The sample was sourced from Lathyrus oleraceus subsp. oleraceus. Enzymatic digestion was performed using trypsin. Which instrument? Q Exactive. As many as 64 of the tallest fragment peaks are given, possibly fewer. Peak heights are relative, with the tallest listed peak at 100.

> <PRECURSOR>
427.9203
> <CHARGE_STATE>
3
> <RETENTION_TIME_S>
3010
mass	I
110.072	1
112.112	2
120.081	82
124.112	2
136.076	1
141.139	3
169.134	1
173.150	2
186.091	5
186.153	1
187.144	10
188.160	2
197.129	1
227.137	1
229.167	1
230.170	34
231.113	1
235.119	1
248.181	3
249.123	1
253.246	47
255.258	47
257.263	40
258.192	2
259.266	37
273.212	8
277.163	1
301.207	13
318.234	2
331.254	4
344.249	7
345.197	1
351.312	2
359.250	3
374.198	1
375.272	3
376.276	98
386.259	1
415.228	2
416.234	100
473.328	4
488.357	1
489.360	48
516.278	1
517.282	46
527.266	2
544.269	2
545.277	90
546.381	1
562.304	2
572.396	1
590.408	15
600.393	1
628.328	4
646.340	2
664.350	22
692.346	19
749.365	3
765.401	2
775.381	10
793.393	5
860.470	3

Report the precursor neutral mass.
The expression (m/z − 1.00728) × 3 evaluates to 1280.739 Da.

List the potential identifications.
  (+229.16)-ADEFTLK(+229.16), 0.99

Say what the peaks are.
imm. F 120.081
tag ion 230.170
int. FT-H2O 231.113
int. FT 249.123
a1 273.212
b1 301.207
y1-NH3 359.250
y1 376.276
b2 416.234
y2 489.360
a3 517.282
b3-H2O 527.266
b3 545.277
y3-H2O 572.396
y3 590.408
a4 664.350
b4 692.346
a5 765.401
b5-H2O 775.381
b5 793.393

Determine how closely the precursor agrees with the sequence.
The computed m/z is 427.9200; the error is therefore +0.7 ppm.

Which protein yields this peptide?
protein disulfide-isomerase (KIW84_064444, A0A9D4WBQ9, Pisum sativum), residues 348 to 354; number of other genes with the same peptide: 1.

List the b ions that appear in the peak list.
b1, b2, b3, b4 and b5.

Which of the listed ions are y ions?
y1, y2 and y3.